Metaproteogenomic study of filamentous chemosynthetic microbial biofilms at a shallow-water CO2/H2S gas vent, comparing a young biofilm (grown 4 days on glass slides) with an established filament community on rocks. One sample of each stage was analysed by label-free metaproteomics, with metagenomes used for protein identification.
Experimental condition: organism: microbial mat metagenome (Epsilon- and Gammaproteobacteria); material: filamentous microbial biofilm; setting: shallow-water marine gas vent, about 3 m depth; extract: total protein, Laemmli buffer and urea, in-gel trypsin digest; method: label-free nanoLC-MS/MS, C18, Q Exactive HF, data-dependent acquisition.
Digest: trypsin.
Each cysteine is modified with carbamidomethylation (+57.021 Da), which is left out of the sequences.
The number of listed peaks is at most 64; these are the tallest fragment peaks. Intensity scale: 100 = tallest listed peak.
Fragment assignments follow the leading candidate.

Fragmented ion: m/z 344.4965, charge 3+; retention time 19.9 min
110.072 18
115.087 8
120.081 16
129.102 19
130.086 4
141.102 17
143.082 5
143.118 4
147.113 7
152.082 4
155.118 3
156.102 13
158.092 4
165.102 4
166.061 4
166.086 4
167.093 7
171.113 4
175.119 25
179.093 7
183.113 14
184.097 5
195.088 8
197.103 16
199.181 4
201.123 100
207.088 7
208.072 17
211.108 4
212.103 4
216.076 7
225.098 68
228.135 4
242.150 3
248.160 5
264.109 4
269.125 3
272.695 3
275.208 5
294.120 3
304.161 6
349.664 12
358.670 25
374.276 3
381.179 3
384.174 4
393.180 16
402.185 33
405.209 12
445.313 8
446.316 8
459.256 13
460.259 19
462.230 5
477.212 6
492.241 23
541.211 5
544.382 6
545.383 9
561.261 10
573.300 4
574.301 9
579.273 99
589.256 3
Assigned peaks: 175.12 y1 | 304.16 y2 | 405.21 y3 | 492.24 y4 | 579.27 y5 | 358.67 y6^2 | 402.19 y7^2 | 158.09 y1-NH3 | 561.26 y5-H2O | 349.66 y6-H2O^2 | 393.18 y7-H2O^2 | 211.11 b2-H2O | 201.12 a2 | 197.10 int(SH-CO) | 207.09 int(SH-H2O) | 225.10 int(SH) | 110.07 Imm-H
What it could be: {"DISHSSTER": "99%"}
Modifications: none
Explained intensity: 60%
Cleavages seen: 7 of 8
Precursor neutral mass: 1030.468 Da